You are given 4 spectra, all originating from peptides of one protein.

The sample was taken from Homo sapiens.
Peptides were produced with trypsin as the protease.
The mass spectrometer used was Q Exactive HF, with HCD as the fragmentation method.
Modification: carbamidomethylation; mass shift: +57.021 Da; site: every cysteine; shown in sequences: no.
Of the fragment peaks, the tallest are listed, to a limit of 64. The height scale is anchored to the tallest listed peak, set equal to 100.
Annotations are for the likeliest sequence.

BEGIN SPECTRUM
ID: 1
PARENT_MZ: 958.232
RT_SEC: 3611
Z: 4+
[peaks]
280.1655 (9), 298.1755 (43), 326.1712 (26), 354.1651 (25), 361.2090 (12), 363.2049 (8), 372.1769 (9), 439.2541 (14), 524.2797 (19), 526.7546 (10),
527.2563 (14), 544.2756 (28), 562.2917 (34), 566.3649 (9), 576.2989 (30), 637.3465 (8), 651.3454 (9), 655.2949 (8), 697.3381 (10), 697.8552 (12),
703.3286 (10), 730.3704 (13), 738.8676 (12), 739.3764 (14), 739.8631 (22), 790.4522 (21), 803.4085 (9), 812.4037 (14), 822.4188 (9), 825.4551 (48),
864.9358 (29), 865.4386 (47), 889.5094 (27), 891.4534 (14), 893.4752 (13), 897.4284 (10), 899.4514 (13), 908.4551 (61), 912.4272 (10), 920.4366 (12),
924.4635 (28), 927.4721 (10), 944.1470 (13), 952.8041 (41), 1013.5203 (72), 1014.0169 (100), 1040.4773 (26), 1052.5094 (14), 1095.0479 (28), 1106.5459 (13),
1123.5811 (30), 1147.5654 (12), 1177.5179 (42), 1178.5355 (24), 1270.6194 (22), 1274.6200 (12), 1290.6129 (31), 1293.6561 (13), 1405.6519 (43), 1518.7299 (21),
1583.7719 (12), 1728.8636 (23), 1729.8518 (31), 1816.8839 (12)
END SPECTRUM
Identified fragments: 361.2090 = y3+; 524.2797 = y4+; 637.3465 = y5+; 1040.4773 = y8+; 1177.5179 = y9+; 1290.6129 = y10+; 1405.6519 = y11+; 703.3286 = y11++; 1518.7299 = y12+; 1728.8636 = y14+; 864.9358 = y14++; 908.4551 = y15++; 1013.5203 = y17++; 1095.0479 = y18++; 730.3704 = y18+++; 1729.8518 = y29++; 865.4386 = y29++++; 372.1769 = b3+; 1052.5094 = b9+; 526.7546 = b9++; 576.2989 = b10++; 697.3381 = b12++; 899.4514 = y15-H2O++; 1274.6200 = y21-H2O++; 354.1651 = b3-H2O+; 655.2949 = b6-H2O+; 897.4284 = b8-H2O+; 738.8676 = b13-H2O++; 739.3764 = b13-NH3++; 812.4037 = b14-H2O++; 280.1655 = int PIS-H2O; 298.1755 = int PIS; 439.2541 = int PIID; 1014.0169 = y17++ isotope
Best match: EEIEATKNHVLETFYPISPIIDLHECNIYDVK, 99%

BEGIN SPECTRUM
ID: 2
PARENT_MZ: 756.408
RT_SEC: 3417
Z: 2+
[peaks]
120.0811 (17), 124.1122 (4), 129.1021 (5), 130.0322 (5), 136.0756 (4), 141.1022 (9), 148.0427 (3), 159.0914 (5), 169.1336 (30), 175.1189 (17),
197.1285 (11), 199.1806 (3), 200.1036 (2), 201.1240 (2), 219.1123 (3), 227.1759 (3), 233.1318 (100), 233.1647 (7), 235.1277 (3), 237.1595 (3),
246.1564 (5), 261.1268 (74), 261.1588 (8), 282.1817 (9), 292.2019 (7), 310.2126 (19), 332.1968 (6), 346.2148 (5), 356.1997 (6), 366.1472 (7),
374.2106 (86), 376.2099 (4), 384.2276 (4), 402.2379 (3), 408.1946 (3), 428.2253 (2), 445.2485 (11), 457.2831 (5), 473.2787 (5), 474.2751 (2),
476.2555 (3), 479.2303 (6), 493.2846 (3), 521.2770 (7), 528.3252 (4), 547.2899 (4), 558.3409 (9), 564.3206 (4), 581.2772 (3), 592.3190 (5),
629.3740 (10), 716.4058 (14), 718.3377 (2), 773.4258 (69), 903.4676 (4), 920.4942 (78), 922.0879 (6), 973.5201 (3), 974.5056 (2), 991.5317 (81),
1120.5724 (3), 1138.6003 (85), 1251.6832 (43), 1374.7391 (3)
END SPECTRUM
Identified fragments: 175.1189 = y1+; 246.1564 = y2+; 445.2485 = y4+; 558.3409 = y5+; 629.3740 = y6+; 716.4058 = y7+; 773.4258 = y8+; 920.4942 = y9+; 991.5317 = y10+; 1251.6832 = y12+; 261.1268 = b2+; 374.2106 = b3+; 521.2770 = b4+; 592.3190 = b5+; 1138.6003 = b11+; 428.2253 = y4-NH3+; 903.4676 = y9-NH3+; 973.5201 = y10-H2O+; 974.5056 = y10-NH3+; 197.1285 = b2-CH4SO+; 310.2126 = b3-CH4SO+; 356.1997 = b3-H2O+; 457.2831 = b4-CH4SO+; 233.1318 = a2+; 346.2148 = a3+; 493.2846 = a4+; 564.3206 = a5+; 199.1806 = int IL-CO; 200.1036 = int AQ; 219.1123 = int FA; 227.1759 = int IL; 233.1647 = int LF-CO; 261.1588 = int LF; 332.1968 = int LFA; 120.0811 = imm(F)
Best match: M(+15.99)ILFAFGSALAQAR, 99%

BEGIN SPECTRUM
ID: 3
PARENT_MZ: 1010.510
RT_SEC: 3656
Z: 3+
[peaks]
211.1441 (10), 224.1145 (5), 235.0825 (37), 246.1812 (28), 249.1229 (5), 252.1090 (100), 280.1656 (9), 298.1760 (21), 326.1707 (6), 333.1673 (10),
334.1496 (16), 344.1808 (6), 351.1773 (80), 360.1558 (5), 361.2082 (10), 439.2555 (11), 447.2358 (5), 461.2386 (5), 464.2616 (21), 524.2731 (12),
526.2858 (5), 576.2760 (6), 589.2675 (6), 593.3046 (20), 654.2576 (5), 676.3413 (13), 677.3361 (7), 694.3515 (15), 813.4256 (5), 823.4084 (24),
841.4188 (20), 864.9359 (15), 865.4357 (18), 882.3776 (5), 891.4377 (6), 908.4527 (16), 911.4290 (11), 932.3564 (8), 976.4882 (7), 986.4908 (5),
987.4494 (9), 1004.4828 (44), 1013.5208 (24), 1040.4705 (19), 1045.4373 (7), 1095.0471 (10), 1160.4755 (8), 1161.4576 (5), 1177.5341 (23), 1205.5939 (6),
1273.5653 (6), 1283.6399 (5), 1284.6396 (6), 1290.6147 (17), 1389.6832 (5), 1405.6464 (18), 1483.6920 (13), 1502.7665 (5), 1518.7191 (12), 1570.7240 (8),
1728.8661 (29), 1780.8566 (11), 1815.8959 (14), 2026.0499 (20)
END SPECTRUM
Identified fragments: 246.1812 = y2+; 361.2082 = y3+; 524.2731 = y4+; 911.4290 = y7+; 1040.4705 = y8+; 1177.5341 = y9+; 589.2675 = y9++; 1290.6147 = y10+; 1405.6464 = y11+; 1518.7191 = y12+; 1728.8661 = y14+; 864.9359 = y14++; 1815.8959 = y15+; 908.4527 = y15++; 1013.5208 = y17++; 1095.0471 = y18++; 1283.6399 = y21++; 252.1090 = b2+; 351.1773 = b3+; 464.2616 = b4+; 593.3046 = b5+; 694.3515 = b6+; 841.4188 = b7+; 1004.4828 = b8+; 344.1808 = y3-NH3+; 235.0825 = b2-NH3+; 333.1673 = b3-H2O+; 334.1496 = b3-NH3+; 447.2358 = b4-NH3+; 576.2760 = b5-NH3+; 676.3413 = b6-H2O+; 823.4084 = b7-H2O+; 987.4494 = b8-NH3+; 224.1145 = a2+; 813.4256 = a7+; 976.4882 = a8+; 211.1441 = int PI; 249.1229 = int TF; 280.1656 = int PIS-H2O; 298.1760 = int PIS; 439.2555 = int PIID; 461.2386 = int YPIS; 865.4357 = y14++ isotope
Best match: NHVLETFYPISPIIDLHECNIYDVK, 99%

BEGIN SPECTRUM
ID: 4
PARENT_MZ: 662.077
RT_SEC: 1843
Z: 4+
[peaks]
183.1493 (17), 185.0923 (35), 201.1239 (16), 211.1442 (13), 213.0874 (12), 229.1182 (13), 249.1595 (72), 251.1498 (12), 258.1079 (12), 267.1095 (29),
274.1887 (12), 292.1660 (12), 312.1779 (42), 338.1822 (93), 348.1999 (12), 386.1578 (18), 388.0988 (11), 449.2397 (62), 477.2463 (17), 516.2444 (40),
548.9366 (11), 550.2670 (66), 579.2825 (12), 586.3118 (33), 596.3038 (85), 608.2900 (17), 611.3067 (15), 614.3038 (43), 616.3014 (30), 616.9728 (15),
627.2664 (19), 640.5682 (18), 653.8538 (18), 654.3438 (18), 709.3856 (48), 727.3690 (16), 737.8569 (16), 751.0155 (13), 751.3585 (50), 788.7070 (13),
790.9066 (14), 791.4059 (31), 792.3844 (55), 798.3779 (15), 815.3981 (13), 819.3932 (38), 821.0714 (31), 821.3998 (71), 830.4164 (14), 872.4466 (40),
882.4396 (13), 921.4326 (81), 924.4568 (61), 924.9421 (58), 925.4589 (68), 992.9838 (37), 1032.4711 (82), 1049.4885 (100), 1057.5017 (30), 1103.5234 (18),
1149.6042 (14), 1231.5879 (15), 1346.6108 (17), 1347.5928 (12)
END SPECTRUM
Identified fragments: 312.1779 = y2+; 449.2397 = y3+; 596.3038 = y4+; 709.3856 = y5+; 872.4466 = y6+; 1032.4711 = y7+; 1103.5234 = y8+; 1231.5879 = y9+; 616.3014 = y9++; 1346.6108 = y10+; 737.8569 = y11++; 819.3932 = y12++; 924.4568 = y14++; 992.9838 = y15++; 1057.5017 = y16++; 751.0155 = y17+++; 788.7070 = y18+++; 821.0714 = y19+++; 185.0923 = b2+; 798.3779 = b7+; 579.2825 = y4-NH3+; 477.2463 = int PLHE; 614.3038 = int PLHEH; 821.3998 = y19+++ isotope
Best match: SPPLHEHPLYKDQACYIFHHR, 99%

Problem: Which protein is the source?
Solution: Large ribosomal subunit protein mL37 (MRPL37, Q9BZE1).

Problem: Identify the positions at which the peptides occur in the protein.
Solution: SPPLHEHPLYKDQACYIFHHR (90-110), EEIEATKNHVLETFYPISPIIDLHECNIYDVK (243-274), NHVLETFYPISPIIDLHECNIYDVK (250-274), MILFAFGSALAQAR (313-326).

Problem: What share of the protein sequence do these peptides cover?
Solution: The peptides include 67 of the 423 residues of the protein (16%).